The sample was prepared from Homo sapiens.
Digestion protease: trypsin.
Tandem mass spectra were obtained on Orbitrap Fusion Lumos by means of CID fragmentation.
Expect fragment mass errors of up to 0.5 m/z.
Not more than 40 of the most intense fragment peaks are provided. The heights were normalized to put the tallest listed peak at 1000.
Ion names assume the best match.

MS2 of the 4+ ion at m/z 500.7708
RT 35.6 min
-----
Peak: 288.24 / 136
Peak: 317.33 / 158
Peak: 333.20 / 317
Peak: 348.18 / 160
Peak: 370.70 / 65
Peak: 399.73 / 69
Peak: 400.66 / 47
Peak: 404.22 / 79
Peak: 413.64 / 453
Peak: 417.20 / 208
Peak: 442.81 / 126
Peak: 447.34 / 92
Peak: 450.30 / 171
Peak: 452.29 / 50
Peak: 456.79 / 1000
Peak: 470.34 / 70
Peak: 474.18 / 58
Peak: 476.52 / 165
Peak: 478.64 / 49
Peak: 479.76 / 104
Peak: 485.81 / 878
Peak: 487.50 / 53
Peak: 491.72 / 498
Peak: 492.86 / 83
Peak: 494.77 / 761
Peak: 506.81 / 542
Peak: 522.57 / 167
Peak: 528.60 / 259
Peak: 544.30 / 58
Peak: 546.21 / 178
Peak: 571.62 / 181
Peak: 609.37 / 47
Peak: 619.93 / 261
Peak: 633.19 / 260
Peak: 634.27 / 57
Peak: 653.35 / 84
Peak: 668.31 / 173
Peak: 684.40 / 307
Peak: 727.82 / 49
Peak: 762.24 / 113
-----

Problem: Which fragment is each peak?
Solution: y2 (288.24) | y5 2+ (317.33) | b8 3+ (413.64) | y3 (417.20) | b9 3+ (456.79) | b10 3+ or y8-H2O 2+ (485.81) | y8 2+ (494.77) | b6 2+ (506.81) | y4 (546.21) | b8 2+ (619.93) | y5 (633.19) | y5 13C (634.27) | b9 2+ (684.40) | b10 2+ (727.82) | y6 (762.24)

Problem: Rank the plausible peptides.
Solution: ITHEK[TMTpro]VPEESEELR - very strong

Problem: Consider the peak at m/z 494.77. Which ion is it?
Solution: That peak, m/z 494.77, is y8 2+: the last 8 residues (PEESEELR), charge 2+.

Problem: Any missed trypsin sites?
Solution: Missed after K5; count 1.